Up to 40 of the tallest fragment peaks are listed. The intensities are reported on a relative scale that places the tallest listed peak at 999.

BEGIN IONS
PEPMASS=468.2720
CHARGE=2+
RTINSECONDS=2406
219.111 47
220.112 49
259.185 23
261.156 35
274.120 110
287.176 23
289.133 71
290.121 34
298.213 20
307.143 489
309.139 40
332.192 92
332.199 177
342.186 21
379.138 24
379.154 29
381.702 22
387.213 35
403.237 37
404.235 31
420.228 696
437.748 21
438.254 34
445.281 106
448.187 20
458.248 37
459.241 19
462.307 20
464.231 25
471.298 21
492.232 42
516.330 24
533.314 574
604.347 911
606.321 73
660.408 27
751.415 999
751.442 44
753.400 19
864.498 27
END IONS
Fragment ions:
int FA	219.111
int LC[Carbamidomethyl]	274.120
y2-H2O	289.133
y2-NH3	290.121
int AIL	298.213
y2	307.143
b3	332.199
b4	403.237
y3	420.228
int LFAI	445.281
y4	533.314
y5	604.347
y6	751.415
y7	864.498
Ranked matches:
  ALFAILC[Carbamidomethyl]K: 50%
  ALFAIIC[Carbamidomethyl]K: 50%
Observed mass: 934.529 Da

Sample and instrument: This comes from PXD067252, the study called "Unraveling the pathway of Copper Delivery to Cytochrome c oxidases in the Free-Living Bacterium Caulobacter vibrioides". Organism: Caulobacter vibrioides NA1000. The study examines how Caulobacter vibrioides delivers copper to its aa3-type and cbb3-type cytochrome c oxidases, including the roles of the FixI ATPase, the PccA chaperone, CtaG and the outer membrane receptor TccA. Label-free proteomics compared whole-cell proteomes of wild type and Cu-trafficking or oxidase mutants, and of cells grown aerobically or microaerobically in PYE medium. Experimental condition: strain: NA1000; material: whole cells. Proteolysis was carried out with trypsin. Instrument used: timsTOF Pro.